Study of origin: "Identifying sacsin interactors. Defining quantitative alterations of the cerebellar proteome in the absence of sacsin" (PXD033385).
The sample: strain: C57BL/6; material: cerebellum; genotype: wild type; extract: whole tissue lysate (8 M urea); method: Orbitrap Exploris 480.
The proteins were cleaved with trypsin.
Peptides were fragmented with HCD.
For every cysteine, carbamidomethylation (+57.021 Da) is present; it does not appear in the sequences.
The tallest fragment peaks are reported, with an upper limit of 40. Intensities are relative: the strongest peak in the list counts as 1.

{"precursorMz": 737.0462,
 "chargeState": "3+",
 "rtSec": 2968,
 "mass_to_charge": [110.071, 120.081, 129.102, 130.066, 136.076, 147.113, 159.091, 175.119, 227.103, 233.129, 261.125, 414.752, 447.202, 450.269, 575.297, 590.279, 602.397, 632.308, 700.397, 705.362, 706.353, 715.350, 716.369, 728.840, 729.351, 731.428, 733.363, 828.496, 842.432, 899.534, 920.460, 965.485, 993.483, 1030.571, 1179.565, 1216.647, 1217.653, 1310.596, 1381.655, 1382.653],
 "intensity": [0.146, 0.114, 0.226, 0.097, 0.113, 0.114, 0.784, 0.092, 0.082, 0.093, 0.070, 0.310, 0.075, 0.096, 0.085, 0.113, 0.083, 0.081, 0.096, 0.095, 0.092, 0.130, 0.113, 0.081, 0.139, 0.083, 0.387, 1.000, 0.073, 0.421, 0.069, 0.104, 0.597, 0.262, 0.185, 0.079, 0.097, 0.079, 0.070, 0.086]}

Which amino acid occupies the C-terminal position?
The residue is lysine (K).

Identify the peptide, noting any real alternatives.
RSTMVGTPYWMAPEVVTRK (99%)

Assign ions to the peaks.
147.113 y1 | 602.397 y5 | 731.428 y6 | 828.496 y7 | 414.752 y7²⁺ | 899.534 y8 | 450.269 y8²⁺ | 1030.571 y9 | 1216.647 y10 | 575.297 b5 | 632.308 b6 | 733.363 b7 | 993.483 b9 | 1179.565 b10 | 590.279 b10²⁺ | 1310.596 b11 | 1381.655 b12 | 129.102 y1-H2O | 715.350 b7-H2O | 965.485 a9 | 227.103 internal PE | 233.129 internal PY-CO | 261.125 internal PY | 447.202 internal PYW | 136.076 immonium Y | 159.091 immonium W | 1217.653 y10+i | 1382.653 b12+i

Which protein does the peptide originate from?
Serine/threonine-protein kinase PAK 1 (PAK1, Q13153, Homo sapiens), residues 421 to 439 (not unique: other genes encoding it, 5).

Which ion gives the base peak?
The peak at m/z 828.496 belongs to y7, i.e. the last 7 residues (PEVVTRK), charge 1+.

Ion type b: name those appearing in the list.
b5, b6, b7, b9, b10, b11 and b12.